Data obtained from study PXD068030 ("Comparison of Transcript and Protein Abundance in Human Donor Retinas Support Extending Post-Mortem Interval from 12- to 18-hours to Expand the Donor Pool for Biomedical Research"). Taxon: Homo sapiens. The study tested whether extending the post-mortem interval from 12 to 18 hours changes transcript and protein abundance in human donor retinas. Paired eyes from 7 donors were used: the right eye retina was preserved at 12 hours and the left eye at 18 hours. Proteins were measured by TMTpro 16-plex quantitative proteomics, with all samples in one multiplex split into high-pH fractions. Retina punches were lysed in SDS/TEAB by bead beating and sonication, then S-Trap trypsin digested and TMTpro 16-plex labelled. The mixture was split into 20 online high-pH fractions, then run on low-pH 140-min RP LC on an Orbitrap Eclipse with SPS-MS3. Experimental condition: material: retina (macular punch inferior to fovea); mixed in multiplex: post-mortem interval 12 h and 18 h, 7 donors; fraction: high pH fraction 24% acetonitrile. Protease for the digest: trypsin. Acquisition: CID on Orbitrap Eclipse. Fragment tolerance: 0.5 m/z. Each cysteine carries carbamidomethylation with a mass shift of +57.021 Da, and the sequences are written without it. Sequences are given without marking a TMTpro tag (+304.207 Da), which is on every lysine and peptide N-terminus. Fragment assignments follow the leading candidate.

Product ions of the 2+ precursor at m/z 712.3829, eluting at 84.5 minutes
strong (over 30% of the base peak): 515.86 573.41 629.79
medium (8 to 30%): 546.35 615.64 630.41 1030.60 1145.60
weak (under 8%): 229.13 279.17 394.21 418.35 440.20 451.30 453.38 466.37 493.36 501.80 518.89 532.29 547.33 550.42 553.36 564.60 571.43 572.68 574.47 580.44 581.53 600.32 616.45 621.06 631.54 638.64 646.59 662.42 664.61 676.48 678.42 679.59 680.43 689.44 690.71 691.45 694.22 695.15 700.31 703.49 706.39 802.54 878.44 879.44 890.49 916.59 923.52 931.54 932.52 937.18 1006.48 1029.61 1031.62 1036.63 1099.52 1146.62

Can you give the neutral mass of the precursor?
The calculation (m/z − 1.00728) × 2 returns 1422.751 Da.

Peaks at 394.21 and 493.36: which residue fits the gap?
The residue matching the gap of 99.15 is valine (V), residue mass 99.07.

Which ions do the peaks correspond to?
y2 +LF 279.17
y3 +D 394.21
y4 +V 493.36
y7 +CPQ 878.44
y8 +Q 1006.48
b1 +L 418.35
b2 +Q 546.35
b5 +CPQ 931.54
b6 +V 1030.60
b7 +D 1145.60
b3-NH3 689.44
a3 678.42
precursor-H2O++ 703.49
b2 isotope 547.33
y7 isotope 879.44
b5 isotope 932.52
b6 isotope 1031.62
b7 isotope 1146.62

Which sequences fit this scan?
LQCPQVDLF, probability 99%

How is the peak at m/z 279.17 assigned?
It is y2 at m/z 279.17: the last 2 residues (LF), charge 1+.